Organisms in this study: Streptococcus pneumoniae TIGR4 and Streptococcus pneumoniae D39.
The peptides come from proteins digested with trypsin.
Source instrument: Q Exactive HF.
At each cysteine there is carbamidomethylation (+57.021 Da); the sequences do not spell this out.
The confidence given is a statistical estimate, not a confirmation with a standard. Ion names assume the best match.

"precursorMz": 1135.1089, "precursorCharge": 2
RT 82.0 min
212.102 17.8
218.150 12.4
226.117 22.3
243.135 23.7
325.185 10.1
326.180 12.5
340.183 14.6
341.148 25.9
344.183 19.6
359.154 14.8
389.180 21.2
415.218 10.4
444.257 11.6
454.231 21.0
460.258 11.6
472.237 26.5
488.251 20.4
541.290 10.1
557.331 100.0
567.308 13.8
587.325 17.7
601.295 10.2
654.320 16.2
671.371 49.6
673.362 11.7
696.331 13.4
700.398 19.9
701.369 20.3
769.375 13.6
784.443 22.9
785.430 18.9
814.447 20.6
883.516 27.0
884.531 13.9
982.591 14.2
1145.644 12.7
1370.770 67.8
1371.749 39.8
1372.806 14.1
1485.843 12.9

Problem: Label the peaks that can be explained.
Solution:
b3-H2O	212.102
y2	218.150
int. PQ	226.117
int. EL	243.135
int. LNP	325.185
int. PLE	340.183
b4-H2O	341.148
b4	359.154
int. PQY	389.180
int. ATEL	415.218
b5-H2O	454.231
b5	472.237
int. PQYV	488.251
y5	557.331
b6-H2O	567.308
y6	671.371
int. PQYVVL	700.398
y7	784.443
y8	883.516
y9	982.591
y10	1145.644
y12	1370.770

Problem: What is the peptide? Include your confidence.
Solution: GATELLEANPQYVVLNPLEAK
P(correct): 99%

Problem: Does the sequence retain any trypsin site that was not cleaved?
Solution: Missed sites: 0.

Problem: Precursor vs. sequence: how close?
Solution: The error is +1.4 ppm relative to the theoretical m/z of 1135.1074.